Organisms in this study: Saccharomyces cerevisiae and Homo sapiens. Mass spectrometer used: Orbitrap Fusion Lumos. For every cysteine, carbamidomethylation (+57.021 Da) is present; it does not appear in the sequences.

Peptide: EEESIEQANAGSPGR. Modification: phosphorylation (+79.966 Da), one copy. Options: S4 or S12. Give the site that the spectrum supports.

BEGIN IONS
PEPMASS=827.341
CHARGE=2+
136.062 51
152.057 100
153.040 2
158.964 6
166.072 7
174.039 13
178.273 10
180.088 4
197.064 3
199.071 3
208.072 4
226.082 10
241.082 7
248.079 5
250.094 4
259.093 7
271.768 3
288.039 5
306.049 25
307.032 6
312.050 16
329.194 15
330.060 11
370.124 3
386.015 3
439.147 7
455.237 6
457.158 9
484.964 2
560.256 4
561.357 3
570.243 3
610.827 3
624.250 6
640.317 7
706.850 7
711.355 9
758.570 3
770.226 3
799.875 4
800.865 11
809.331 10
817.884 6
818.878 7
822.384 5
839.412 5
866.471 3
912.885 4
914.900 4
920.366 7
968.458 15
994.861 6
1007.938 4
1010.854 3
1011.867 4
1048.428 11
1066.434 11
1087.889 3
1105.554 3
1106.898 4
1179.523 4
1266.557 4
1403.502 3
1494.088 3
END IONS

Take y6 at 624.250, y8 at 809.331 and y10 at 1066.434: this evidence fits S12 and not S4. The modification is placed on S12, which gives EEESIEQANAGS(+79.97)PGR.

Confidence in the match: 0.99
Fragment ions: 241.08 -> b2-H2O, 259.09 -> b2, 329.19 -> y3, 370.12 -> b3-H2O, 455.24 -> y5-H3PO4, 457.16 -> b4-H2O, 570.24 -> b5-H2O, 624.25 -> y6, 640.32 -> y7-H3PO4, 711.36 -> y8-H3PO4, 809.33 -> y8, 839.41 -> y9-H3PO4, 920.37 -> y9-NH3, 968.46 -> y10-H3PO4, 1048.43 -> y10-H2O, 1066.43 -> y10, 1179.52 -> y11, 1266.56 -> y12